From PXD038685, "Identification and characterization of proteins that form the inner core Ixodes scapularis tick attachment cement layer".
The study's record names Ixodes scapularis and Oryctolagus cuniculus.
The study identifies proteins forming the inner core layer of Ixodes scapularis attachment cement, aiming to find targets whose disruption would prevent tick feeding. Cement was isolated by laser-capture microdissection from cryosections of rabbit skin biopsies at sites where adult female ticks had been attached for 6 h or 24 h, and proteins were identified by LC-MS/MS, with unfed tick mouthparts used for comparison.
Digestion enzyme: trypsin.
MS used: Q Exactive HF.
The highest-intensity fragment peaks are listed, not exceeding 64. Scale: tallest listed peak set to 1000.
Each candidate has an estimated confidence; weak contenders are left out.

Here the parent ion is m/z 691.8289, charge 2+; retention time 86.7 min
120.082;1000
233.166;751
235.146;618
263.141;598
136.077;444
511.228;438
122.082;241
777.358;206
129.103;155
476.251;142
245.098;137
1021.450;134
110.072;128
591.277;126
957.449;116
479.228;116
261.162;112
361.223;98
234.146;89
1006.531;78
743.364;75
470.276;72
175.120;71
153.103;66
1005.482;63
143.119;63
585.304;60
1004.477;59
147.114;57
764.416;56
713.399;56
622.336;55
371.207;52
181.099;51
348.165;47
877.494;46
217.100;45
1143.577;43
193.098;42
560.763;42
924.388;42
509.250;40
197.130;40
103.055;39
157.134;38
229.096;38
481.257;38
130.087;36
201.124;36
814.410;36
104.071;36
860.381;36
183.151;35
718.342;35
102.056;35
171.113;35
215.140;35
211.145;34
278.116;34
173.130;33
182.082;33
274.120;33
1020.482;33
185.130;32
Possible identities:
1. YVVPM[Oxidation]WN[Deamidated]DVSR, 0.99
PTMs: oxidation on M5 and deamidation on N7
Explained intensity: 41%
Bond coverage: 8 of 10
Observed mass: 1381.643 Da
Residues whose order the peaks leave open: Y1-V2, V9-S10
Peak identities:
120.082;1000 "none"
233.166;751 "none"
235.146;618 "a(2)"
263.141;598 "b(2)"
136.077;444 "immonium Y"
511.228;438 "y(8)^2"
122.082;241 "none"
777.358;206 "y(6)"
129.103;155 "none"
476.251;142 "y(4)"
245.098;137 "none"
1021.450;134 "y(8)"
110.072;128 "none"
591.277;126 "y(5)"
957.449;116 "y(8)-64"
479.228;116 "y(8)-64^2"
261.162;112 "none"
361.223;98 "y(3)"
234.146;89 "none"
1006.531;78 "none"
743.364;75 "none"
470.276;72 "none"
175.120;71 "y(1)"
153.103;66 "none"
1005.482;63 "none"
143.119;63 "none"
585.304;60 "none"
1004.477;59 "none"
147.114;57 "none"
764.416;56 "none"
713.399;56 "none"
622.336;55 "none"
371.207;52 "none"
181.099;51 "none"
348.165;47 "none"
877.494;46 "none"
217.100;45 "none"
1143.577;43 "none"
193.098;42 "none"
560.763;42 "y(9)^2"
924.388;42 "y(7)"
509.250;40 "none"
197.130;40 "none"
103.055;39 "none"
157.134;38 "none"
229.096;38 "none"
481.257;38 "none"
130.087;36 "none"
201.124;36 "none"
814.410;36 "none"
104.071;36 "none"
860.381;36 "none"
183.151;35 "none"
718.342;35 "none"
102.056;35 "none"
171.113;35 "none"
215.140;35 "none"
211.145;34 "none"
278.116;34 "none"
173.130;33 "none"
182.082;33 "none"
274.120;33 "none"
1020.482;33 "none"
185.130;32 "none"